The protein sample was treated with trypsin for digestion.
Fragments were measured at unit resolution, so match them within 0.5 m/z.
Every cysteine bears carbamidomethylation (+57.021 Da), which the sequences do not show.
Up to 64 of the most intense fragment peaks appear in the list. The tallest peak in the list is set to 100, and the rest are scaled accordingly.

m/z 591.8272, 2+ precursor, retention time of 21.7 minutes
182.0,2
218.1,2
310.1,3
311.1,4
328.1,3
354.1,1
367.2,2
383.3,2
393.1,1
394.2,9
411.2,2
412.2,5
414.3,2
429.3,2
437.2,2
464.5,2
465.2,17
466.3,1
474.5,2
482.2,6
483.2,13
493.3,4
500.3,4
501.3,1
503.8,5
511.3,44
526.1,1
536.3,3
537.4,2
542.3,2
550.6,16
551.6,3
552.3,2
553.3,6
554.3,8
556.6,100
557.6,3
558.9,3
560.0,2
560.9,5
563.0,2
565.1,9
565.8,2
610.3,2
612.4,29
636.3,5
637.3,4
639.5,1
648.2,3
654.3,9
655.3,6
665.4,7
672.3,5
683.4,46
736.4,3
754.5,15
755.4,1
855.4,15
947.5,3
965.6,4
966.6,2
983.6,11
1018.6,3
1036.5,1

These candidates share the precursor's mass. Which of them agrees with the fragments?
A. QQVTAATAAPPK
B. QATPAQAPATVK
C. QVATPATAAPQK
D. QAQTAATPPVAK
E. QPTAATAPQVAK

Best fit: D
Matched b and y fragment ions: 6 for A, 3 for B, 1 for C, 14 for D and 5 for E.

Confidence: almost certain, 99%
Ions assigned:
- 310.1: b3-H2O
- 311.1: b3-NH3
- 328.1: b3
- 411.2: b4-H2O
- 412.2: b4-NH3
- 414.3: y4
- 429.3: b4
- 482.2: b5-H2O
- 483.2: b5-NH3
- 493.3: y5-H2O
- 500.3: b5
- 501.3: b5 13C
- 511.3: y5
- 553.3: b6-H2O
- 554.3: b6-NH3
- 612.4: y6
- 654.3: b7-H2O
- 665.4: y7-H2O
- 672.3: b7
- 683.4: y7
- 736.4: y8-H2O
- 754.5: y8
- 755.4: y8 13C
- 855.4: y9
- 947.5: b10-H2O
- 983.6: y10
- 1018.6: b11-H2O